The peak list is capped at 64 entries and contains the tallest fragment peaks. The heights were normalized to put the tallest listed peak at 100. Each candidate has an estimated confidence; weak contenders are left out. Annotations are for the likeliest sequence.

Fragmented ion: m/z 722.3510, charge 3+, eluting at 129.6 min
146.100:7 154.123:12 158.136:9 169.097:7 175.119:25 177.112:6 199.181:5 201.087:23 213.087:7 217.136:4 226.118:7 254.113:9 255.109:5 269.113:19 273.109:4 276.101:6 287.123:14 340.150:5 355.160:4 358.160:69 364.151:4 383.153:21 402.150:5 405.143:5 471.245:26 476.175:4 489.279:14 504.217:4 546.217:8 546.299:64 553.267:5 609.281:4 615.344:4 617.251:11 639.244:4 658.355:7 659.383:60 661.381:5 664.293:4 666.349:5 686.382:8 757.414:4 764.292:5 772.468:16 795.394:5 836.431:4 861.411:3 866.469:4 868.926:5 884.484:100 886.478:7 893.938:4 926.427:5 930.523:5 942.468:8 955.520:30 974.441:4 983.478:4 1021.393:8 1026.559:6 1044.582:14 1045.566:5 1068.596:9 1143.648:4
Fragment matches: 175.119: y1, 489.279: y5, 546.299: y6, 659.383: y7, 772.468: y8, 1044.582: y11, 1143.648: y12, 254.113: b3-NH3, 383.153: b4-NH3, 546.217: b5-NH3, 617.251: b6-NH3, 364.151: int AEY
Suggested sequence: QAAEYAMQEVNGTIIGGSAVR (0.90)
Intensity explained: 32% | Bond coverage: 7 of 20 | Protein: RRM domain-containing protein (CHLRE_16g652900v5, A0A2K3CSY9) | Residues: 165-185 | Protein's organism: Chlamydomonas reinhardtii | Neutral mass: 2164.031 Da | Order not shown by the fragments: Q1-E9, N11-T13, G17-V20

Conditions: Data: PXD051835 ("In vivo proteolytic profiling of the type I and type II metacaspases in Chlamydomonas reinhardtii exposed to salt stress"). This sample is of Chlamydomonas reinhardtii origin. The study maps in vivo protease substrates of the two metacaspases (type I and type II) of the green alga Chlamydomonas reinhardtii under standard conditions and salt stress. Wild type and each metacaspase mutant were differentially labelled at protein N-termini, mixed 1:1, and N-terminal peptides enriched, giving four mixed samples (two mutants by two conditions). Digested with trypsin. Instrument used: Q Exactive HF. Fragmentation used: HCD.